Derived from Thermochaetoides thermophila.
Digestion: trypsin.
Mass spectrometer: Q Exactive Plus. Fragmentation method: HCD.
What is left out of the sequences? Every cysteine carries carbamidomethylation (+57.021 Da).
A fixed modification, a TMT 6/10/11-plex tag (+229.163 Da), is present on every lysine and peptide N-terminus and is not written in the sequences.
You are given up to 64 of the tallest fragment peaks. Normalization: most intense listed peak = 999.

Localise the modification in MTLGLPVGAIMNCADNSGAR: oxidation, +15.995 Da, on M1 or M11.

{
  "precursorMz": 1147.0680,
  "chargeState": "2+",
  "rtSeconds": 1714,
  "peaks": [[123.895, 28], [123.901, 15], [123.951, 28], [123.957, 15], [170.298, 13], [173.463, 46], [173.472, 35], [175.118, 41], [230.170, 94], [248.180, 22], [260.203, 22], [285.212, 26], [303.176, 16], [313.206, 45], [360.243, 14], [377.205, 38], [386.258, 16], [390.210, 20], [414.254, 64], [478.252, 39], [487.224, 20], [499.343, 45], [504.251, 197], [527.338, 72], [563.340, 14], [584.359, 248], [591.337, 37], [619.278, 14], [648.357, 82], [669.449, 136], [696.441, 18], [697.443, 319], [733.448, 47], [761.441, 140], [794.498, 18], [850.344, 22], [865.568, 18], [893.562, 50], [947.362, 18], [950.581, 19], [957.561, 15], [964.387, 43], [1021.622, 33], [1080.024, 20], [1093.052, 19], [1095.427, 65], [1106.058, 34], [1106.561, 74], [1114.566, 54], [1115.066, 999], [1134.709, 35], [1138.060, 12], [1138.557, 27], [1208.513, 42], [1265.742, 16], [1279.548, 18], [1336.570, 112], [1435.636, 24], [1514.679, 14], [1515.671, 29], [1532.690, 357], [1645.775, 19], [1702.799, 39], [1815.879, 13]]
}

The observation of b5 at 761.441, y13 at 1336.570 and y15 at 1532.690 is consistent with M1 and inconsistent with M11. Assigned site M1: M[Oxidation]TLGLPVGAIMNCADNSGAR.

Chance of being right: 0.99
Matched peaks: y1 = 175.118, intact tag = 230.170, y3 = 303.176, b1 = 377.205, y4 = 390.210, b2-CH4SO = 414.254, b2 = 478.252, y5-NH3 = 487.224, y5 = 504.251, b3-CH4SO = 527.338, a3 = 563.340, b4-CH4SO = 584.359, b3 = 591.337, y6 = 619.278, b4 = 648.357, b5-CH4SO = 697.443, a5 = 733.448, b5 = 761.441, b6-CH4SO = 794.498, y8 = 850.344, b7-CH4SO = 893.562, y9-NH3 = 947.362, b8-CH4SO = 950.581, b7 = 957.561, y9 = 964.387, b9-CH4SO = 1021.622, y10 = 1095.427, precursor-CH4SO^2 = 1115.066, b10-CH4SO = 1134.709, precursor-H2O^2 = 1138.060, precursor-NH3^2 = 1138.557, y11 = 1208.513, b11-CH4SO = 1265.742, y12 = 1279.548, y13 = 1336.570, y14 = 1435.636, y15-H2O = 1514.679, y15-NH3 = 1515.671, y15 = 1532.690, y16 = 1645.775, y17 = 1702.799, y18 = 1815.879